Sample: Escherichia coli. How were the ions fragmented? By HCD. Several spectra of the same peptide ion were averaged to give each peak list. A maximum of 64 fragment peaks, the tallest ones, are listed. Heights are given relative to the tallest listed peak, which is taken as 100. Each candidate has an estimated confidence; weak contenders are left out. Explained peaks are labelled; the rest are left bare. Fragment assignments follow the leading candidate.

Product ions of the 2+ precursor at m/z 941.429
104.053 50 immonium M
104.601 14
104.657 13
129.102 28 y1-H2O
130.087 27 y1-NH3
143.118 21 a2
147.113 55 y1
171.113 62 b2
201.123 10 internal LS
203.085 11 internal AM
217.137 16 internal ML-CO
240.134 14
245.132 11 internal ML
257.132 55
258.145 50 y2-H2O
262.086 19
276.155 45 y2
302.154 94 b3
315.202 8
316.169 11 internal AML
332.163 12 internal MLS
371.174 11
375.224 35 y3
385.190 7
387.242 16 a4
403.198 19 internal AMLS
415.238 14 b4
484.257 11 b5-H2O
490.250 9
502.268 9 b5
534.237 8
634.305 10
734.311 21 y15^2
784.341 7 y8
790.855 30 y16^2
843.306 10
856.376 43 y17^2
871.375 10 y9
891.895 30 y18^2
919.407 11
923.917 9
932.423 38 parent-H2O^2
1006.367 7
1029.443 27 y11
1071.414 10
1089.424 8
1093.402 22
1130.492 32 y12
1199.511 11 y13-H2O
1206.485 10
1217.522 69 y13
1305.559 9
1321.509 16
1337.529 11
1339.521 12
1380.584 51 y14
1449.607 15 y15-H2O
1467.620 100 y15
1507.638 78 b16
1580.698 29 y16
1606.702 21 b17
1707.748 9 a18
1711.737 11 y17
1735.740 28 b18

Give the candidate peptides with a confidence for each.
VAMLSYSTGTSGAGSDVEK with a sodium ion in place of a proton (+21.982 Da) (unlocalised) (99%)

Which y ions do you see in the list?
y1, y2, y3, y8, y9, y11, y12, y13, y14, y15, y16, y17 and y18.

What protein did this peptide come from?
Phosphate acetyltransferase (pta, P0A9M8), residues 586 to 604.

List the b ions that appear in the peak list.
b2, b3, b4, b5, b16, b17 and b18.

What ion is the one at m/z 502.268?
At m/z 502.268: b5, corresponding to the first 5 residues (VAMLS), charge 1+.